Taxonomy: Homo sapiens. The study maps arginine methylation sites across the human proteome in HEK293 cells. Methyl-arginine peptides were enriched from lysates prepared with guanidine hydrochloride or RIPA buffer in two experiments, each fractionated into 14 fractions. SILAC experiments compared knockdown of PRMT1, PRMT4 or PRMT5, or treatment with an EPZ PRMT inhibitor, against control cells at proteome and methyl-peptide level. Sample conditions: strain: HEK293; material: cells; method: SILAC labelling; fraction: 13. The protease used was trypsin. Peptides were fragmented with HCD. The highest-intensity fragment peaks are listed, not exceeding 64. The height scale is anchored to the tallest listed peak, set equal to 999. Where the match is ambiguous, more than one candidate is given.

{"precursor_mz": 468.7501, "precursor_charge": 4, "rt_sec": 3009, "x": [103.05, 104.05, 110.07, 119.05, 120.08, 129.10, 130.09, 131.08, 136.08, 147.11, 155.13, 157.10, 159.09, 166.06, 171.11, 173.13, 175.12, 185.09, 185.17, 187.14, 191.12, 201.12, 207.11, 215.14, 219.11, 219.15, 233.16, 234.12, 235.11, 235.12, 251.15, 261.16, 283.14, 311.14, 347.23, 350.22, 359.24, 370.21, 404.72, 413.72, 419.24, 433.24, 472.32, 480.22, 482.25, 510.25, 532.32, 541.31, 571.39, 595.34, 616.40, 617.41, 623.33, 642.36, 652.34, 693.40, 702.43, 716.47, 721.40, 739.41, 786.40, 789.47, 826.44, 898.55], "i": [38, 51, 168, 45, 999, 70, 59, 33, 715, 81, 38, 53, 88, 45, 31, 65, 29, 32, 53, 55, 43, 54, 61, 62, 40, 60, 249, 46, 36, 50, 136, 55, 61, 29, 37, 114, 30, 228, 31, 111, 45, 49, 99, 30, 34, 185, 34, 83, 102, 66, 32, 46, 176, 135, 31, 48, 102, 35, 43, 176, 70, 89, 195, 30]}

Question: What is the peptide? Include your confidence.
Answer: IHVC[Carbamidomethyl]LYFISPTGHSLK
Estimated confidence: very high, 99%
Close rivals: none

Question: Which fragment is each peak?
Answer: 147.11 = y1+ | 347.23 = y3+ | 541.31 = y5+ | 642.36 = y6+ | 739.41 = y7+ | 370.21 = y7++ | 826.44 = y8+ | 413.72 = y8++ | 251.15 = b2+ | 350.22 = b3+ | 510.25 = b4+ | 623.33 = b5+ | 786.40 = b6+ | 129.10 = y1-H2O+ | 130.09 = y1-NH3+ | 721.40 = y7-H2O+ | 404.72 = y8-H2O++ | 482.25 = a4+ | 595.34 = a5+ | 157.10 = SP-CO internal | 173.13 = IS-CO internal | 185.09 = SP internal | 201.12 = IS internal | 233.16 = FI-CO internal | 261.16 = FI internal | 283.14 = YF-CO internal | 311.14 = YF internal | 480.22 = PTGHS internal | 110.07 = imm(H) | 120.08 = imm(F) | 136.08 = imm(Y)
Probable second peptide in the scan: FSMVILAR, 2+, precursor 468.77. Ions: 175.12 = y1+ | 235.11 = b2+ | 359.24 = y3+ | 472.32 = y4+ | 571.39 = y5+ | 702.43 = y6+ | 789.47 = y7+